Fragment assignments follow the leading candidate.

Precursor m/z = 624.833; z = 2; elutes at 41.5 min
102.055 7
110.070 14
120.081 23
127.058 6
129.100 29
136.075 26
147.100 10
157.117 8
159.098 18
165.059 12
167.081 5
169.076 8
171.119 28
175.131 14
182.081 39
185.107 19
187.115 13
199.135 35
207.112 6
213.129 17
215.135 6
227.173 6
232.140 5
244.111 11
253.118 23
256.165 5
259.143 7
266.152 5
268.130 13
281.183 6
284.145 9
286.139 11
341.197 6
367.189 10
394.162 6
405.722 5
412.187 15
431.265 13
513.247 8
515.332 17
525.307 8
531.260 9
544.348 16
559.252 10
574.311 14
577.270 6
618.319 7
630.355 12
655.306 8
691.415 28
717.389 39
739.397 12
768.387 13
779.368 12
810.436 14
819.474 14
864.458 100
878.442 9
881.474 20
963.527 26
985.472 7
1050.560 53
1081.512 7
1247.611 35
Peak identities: 232.140 y(2)+ | 515.332 y(5)+ | 630.355 y(6)+ | 717.389 y(7)+ | 864.458 y(8)+ | 963.527 y(9)+ | 1050.560 y(10)+ | 574.311 y(11)++ | 286.139 b(3)+ | 268.130 b(3)-H2O+ | 120.081 Imm-F
Interpretation: TPSVFSDALVGR
P(correct): 0.99
Alternative assignments: -
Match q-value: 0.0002

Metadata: Peptides were produced with trypsin as the protease.